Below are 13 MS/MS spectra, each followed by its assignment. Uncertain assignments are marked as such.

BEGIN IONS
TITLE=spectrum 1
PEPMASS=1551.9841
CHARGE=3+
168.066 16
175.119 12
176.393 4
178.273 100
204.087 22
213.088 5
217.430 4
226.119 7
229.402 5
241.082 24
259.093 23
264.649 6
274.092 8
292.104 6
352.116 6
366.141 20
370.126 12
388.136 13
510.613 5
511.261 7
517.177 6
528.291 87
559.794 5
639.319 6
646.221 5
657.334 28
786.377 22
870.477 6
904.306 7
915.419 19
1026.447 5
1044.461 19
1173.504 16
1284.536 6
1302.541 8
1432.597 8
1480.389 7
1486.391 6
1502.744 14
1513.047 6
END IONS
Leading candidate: no reliable match

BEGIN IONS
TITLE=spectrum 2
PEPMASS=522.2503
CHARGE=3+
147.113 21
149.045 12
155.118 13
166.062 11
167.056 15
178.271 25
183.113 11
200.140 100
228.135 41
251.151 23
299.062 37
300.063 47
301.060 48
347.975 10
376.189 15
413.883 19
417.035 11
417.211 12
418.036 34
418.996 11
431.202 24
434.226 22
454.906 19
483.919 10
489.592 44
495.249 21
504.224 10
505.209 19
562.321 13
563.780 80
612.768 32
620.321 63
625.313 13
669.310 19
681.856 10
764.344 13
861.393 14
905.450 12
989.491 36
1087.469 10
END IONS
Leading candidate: no peptide assigned

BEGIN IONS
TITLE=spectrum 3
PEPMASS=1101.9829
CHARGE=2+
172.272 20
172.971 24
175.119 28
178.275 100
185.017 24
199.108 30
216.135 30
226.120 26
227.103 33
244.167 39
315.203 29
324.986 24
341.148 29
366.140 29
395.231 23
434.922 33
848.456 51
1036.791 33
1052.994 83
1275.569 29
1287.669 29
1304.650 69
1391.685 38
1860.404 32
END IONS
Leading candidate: no confident match

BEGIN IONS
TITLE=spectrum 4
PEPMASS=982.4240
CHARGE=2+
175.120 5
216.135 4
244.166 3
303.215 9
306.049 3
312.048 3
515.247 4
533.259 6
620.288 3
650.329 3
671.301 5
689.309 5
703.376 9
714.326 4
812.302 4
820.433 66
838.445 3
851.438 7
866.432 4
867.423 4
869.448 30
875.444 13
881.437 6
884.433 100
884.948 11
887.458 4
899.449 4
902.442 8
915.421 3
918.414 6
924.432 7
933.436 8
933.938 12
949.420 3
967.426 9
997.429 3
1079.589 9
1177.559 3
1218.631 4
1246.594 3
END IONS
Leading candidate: none found

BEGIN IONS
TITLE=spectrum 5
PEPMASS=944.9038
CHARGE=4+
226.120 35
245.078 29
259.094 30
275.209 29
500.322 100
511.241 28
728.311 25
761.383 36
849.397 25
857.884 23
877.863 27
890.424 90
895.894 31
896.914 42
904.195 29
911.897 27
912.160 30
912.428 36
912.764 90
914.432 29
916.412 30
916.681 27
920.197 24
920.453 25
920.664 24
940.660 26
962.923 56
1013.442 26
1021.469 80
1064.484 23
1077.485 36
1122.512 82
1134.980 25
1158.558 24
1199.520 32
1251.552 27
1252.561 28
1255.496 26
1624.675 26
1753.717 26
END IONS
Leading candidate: none found

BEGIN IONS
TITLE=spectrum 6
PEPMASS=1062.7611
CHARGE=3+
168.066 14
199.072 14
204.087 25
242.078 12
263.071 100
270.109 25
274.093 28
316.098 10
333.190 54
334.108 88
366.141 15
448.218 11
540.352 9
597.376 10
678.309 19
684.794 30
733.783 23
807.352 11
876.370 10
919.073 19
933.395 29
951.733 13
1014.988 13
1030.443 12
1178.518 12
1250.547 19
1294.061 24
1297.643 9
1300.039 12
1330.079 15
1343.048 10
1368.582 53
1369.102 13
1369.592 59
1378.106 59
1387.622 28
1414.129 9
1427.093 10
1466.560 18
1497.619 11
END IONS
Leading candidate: unidentified

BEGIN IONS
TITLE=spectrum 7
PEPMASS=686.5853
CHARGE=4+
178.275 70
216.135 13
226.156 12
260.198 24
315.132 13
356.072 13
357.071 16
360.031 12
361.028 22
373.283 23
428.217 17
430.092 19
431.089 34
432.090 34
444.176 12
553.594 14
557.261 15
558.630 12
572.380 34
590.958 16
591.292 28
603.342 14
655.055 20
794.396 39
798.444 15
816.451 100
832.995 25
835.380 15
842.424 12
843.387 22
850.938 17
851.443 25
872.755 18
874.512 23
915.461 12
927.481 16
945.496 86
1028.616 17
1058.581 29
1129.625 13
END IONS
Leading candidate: no reliable match

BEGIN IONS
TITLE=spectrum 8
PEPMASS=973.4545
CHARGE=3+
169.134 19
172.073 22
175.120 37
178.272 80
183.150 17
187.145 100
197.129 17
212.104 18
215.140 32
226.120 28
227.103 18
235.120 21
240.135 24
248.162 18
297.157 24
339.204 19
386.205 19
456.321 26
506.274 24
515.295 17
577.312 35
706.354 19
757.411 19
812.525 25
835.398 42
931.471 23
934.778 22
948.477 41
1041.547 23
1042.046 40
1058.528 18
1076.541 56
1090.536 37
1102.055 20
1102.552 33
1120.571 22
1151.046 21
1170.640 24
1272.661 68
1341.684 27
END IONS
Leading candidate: unknown

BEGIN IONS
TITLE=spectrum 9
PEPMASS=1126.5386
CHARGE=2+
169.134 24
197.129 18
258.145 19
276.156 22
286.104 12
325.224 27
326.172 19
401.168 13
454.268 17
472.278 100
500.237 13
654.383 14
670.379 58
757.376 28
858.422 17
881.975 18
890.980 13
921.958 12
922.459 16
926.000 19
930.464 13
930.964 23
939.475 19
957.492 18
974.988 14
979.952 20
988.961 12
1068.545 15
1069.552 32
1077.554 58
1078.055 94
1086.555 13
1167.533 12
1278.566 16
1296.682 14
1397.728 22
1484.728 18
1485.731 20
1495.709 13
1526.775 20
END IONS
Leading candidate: SSEPVKETVQTTQS[Phospho]PTPVEK
Confidence in the match: 0.90
Close rivals: SSEPVKETVQTT[Phospho]QSPTPVEK, probability 0.05
Too few site-determining ions to place the modification firmly.
Chemical formula: C92H155N24O39P
Backbone bonds with an ion: 10 of 19
Fragment annotation for the first candidate: 169.134 (internal PV-28) | 197.129 (internal PV) | 258.145 (y2-18) | 276.156 (y2) | 286.104 (b3-18) | 325.224 (internal PVK) | 326.172 (internal EPV) | 401.168 (b4) | 454.268 (y4-18) | 472.278 (y4) | 500.237 (b5) | 654.383 (internal PVKETV) | 670.379 (y6) | 757.376 (b7) | 858.422 (b8) | 926.000 (y17-98^2) | 939.475 (b9-18) | 957.492 (b9) | 974.988 (y17^2) | 988.961 (b18^2) | 1069.552 (y10-98) | 1077.554 (prec-98^2) | 1078.055 (prec-98^2 13C) | 1167.533 (y10) | 1278.566 (y11-17) | 1296.682 (y12-98) | 1484.728 (b14-98) | 1485.731 (b14-98 13C) | 1495.709 (y13) | 1526.775 (y14-98)

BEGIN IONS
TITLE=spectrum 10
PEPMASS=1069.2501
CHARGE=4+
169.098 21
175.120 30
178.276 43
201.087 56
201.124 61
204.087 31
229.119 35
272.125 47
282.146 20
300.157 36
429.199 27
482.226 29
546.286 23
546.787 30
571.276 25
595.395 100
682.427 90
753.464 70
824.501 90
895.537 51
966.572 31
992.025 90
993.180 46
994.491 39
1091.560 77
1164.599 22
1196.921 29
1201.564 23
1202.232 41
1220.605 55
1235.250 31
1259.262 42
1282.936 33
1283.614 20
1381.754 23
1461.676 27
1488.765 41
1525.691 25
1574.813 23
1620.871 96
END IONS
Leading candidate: none found

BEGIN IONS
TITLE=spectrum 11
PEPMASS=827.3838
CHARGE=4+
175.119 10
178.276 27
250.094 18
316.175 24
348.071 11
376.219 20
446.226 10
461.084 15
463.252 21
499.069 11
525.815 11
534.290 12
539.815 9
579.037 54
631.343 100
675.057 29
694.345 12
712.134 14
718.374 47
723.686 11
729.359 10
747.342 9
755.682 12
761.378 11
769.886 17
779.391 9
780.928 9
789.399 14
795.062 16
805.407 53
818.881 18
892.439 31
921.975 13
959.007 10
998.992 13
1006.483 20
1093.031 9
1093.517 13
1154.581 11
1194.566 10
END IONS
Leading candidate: unassigned

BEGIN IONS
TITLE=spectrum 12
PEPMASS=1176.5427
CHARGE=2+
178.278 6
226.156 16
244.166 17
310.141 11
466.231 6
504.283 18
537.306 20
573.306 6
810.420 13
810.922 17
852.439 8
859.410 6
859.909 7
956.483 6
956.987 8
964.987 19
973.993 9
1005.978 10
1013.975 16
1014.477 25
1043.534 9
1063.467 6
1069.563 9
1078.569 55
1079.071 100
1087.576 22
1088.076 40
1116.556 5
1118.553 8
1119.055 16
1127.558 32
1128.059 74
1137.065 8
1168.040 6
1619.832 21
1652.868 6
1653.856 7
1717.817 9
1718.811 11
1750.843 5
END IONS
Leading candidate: no confident match

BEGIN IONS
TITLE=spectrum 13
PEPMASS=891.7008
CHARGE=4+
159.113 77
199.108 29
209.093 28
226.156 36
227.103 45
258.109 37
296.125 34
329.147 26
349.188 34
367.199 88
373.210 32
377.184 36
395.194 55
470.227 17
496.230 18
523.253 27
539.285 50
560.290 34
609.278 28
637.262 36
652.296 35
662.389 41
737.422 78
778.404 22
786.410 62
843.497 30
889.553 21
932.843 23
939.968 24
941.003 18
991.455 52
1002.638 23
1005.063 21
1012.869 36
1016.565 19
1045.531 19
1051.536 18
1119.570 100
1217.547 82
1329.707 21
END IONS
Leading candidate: no confident match

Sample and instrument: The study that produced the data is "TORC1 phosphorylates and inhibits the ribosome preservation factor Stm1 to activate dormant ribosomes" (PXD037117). The study covers Saccharomyces cerevisiae and Homo sapiens. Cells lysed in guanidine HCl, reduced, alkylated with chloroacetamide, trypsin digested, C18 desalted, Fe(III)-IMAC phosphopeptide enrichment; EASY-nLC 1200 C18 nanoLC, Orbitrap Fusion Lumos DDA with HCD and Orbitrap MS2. The instrument in this experiment was Orbitrap Fusion Lumos.